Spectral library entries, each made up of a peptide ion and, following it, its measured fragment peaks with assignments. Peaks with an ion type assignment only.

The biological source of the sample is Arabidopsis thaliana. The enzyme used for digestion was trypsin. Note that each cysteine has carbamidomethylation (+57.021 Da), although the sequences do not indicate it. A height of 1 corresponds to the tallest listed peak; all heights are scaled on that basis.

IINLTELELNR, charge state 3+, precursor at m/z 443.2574
531.288  1.00 = y4
402.245  0.89 = y3
341.217  0.50 = b3
644.372  0.35 = y5
228.134  0.30 = internal IN
773.418  0.27 = y6
200.139  0.23 = internal IN-CO
513.279  0.23 = y4-H2O
289.161  0.22 = y2
175.118  0.21 = y1
199.180  0.21 = a2
215.138  0.19 = internal LT
272.133  0.17 = y2-NH3
227.174  0.16 = b2
666.379  0.14 = b6-H2O
243.133  0.13 = internal EL
197.128  0.12 = internal LT-H2O
454.304  0.11 = b4
874.460  0.10 = y7
537.339  0.08 = b5-H2O
225.123  0.08 = internal EL-H2O
755.402  0.06 = y6-H2O
Confidence: confident

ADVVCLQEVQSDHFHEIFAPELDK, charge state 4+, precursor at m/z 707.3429
814.717  1.00 = y20+++
286.140  0.69 = b3
672.356  0.65 = y6
1020.984  0.55 = y17++
601.319  0.55 = y5
898.419  0.46 = y15-NH3++
246.127  0.46 = internal CL-CO
847.741  0.45 = y21+++
956.460  0.42 = y16++
906.931  0.40 = y15++
1085.010  0.34 = y18++
260.106  0.34 = internal VC
1076.504  0.34 = y18-NH3++
1141.552  0.33 = y19++
819.414  0.28 = y7
385.207  0.24 = b4
274.122  0.23 = internal CL
187.072  0.20 = b2
1011.966  0.19 = y17-H2O++
761.364  0.19 = y19+++
932.498  0.18 = y8
258.142  0.17 = a3
159.075  0.17 = a2
842.891  0.16 = y14++
1012.483  0.15 = y17-NH3++
1198.624  0.15 = y10
455.210  0.15 = internal PELD
Confidence: confident

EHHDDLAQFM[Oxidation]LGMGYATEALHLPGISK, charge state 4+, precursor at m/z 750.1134
822.923  1.00 = y16++
501.303  0.83 = y5
547.238  0.61 = b9++
473.704  0.50 = b8++
620.755  0.49 = b10++
879.467  0.49 = y17++
728.892  0.48 = y14++
946.405  0.45 = b8
818.343  0.42 = b7
700.378  0.26 = y13++
614.387  0.25 = y6
1165.661  0.25 = y11
953.485  0.24 = y18++ 13C
747.307  0.23 = b6
794.417  0.23 = y15++
464.700  0.18 = b8-H2O++
1026.510  0.18 = y19++
1093.474  0.18 = b9
611.753  0.17 = b10-H2O++
705.806  0.17 = b12++
928.397  0.17 = b8-H2O
1064.599  0.15 = y10
267.108  0.14 = b2
634.221  0.13 = b5
234.145  0.13 = y2
952.984  0.13 = y18++
864.521  0.12 = y8
Confidence: confident

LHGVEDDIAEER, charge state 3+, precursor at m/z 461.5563
504.240  1.00 = y4
766.336  0.63 = b7
304.160  0.28 = y2
433.203  0.27 = y3
175.118  0.19 = y1
251.149  0.17 = b2
536.282  0.09 = b5
651.305  0.09 = b6
407.239  0.08 = b4
879.421  0.07 = b8
617.326  0.07 = y5
308.171  0.07 = b3
383.670  0.05 = b7++
415.190  0.05 = y3-H2O
201.086  0.04 = internal AE
748.325  0.04 = b7-H2O
Confidence: confident

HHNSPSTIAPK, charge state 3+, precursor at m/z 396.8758
244.165  1.00 = y2
275.125  0.51 = b2
315.202  0.45 = y3
476.200  0.40 = b4
458.190  0.37 = b4-H2O
371.157  0.32 = b3-H2O
238.603  0.31 = b4++
616.367  0.29 = y6
147.112  0.21 = y1
529.333  0.20 = y5
195.087  0.19 = b3++
226.154  0.16 = y2-H2O
357.214  0.15 = y7++
389.167  0.13 = b3
229.598  0.12 = b4-H2O++
428.288  0.12 = y4
713.418  0.11 = y7
321.642  0.08 = b6-H2O++
642.274  0.08 = b6-H2O
Confidence: confident